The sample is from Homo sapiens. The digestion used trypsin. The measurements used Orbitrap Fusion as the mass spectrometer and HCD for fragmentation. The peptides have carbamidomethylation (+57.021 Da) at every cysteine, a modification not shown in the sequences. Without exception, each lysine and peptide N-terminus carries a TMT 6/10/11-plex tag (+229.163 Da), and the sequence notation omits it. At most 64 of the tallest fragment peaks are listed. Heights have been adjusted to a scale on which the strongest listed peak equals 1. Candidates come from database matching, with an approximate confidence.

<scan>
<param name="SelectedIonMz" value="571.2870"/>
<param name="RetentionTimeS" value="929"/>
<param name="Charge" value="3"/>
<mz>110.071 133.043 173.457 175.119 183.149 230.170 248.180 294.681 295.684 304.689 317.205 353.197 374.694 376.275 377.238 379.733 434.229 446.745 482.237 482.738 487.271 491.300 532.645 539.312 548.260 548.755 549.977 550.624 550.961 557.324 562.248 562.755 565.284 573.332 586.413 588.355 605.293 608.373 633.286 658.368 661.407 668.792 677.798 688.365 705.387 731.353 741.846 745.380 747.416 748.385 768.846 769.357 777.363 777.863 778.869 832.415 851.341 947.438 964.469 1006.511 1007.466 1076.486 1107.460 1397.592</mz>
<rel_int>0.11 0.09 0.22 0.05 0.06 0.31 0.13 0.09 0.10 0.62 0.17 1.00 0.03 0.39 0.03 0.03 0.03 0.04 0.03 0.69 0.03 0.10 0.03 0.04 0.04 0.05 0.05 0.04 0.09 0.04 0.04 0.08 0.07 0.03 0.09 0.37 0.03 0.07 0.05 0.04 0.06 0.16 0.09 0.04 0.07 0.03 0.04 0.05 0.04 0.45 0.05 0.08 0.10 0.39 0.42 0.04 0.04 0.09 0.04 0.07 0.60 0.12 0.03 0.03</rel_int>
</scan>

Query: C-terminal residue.
K = lysine.

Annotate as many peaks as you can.
376.28: y1, 491.30: y2, 588.36: y3, 294.68: y3 2+, 748.39: y4, 374.69: y4 2+, 1007.47: y7, 377.24: b1, 295.68: b3 2+, 705.39: b4, 353.20: b4 2+, 964.47: b7, 482.74: b7 2+, 562.76: b8 2+, 668.79: b10 2+, 731.35: y4-NH3, 573.33: b3-NH3, 688.37: b4-NH3, 745.38: b5-NH3, 832.42: b6-NH3, 947.44: b7-NH3, 565.28: p-H2O 3+, 133.04: imm(C(cam)), 230.17: whole tag

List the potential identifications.
FGRN[Deamidated]GSDCPDK
How sure: high, 99%

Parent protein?
Lactotransferrin (LTF, P02788), residues 639 to 649.

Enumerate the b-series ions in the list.
b1, b3, b4, b7, b8 and b10.

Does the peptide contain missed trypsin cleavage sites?
1 left uncut: after R3.

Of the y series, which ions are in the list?
y1, y2, y3, y4 and y7.